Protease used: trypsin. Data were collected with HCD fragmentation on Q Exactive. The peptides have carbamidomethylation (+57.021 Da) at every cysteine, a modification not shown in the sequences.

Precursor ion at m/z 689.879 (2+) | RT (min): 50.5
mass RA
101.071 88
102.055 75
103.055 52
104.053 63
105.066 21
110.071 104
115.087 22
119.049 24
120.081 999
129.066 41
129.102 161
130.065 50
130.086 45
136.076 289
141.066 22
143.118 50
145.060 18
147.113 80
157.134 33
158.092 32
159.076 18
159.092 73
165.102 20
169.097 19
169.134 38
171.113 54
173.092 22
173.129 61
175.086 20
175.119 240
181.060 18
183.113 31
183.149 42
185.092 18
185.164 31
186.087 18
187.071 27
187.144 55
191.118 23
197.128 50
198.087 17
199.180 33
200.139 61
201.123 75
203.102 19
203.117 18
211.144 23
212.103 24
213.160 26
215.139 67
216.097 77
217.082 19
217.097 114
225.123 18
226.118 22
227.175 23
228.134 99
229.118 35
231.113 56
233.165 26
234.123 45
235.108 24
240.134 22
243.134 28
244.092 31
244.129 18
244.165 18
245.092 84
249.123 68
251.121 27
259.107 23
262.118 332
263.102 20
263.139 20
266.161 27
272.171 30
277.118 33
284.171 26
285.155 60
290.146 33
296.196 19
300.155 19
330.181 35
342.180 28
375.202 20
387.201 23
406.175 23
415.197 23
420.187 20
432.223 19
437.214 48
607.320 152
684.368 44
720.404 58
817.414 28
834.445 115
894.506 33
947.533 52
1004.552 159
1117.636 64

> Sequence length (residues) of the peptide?
Residues: 12.

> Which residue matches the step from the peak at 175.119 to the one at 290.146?
Here the gap is 115.027, a match for aspartate (D) with its residue mass of 115.027.

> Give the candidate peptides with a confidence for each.
FNLGLNIGLFDR, probability 99%

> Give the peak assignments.
* 120.081 = immonium F
* 143.118 = LG-CO internal
* 158.092 = y1-NH3
* 171.113 = LG internal
* 175.119 = y1
* 200.139 = NL-CO internal
* 228.134 = NL internal
* 234.123 = a2
* 235.108 = FD-CO internal
* 245.092 = b2-NH3
* 262.118 = b2
* 263.102 = FD internal
* 285.155 = NLG internal
* 290.146 = y2
* 375.202 = b3
* 415.197 = b4-NH3
* 420.187 = y3-NH3
* 432.223 = b4
* 437.214 = y3
* 607.320 = y5
* 720.404 = y6
* 817.414 = y7-NH3
* 834.445 = y7
* 947.533 = y8
* 1004.552 = y9
* 1117.636 = y10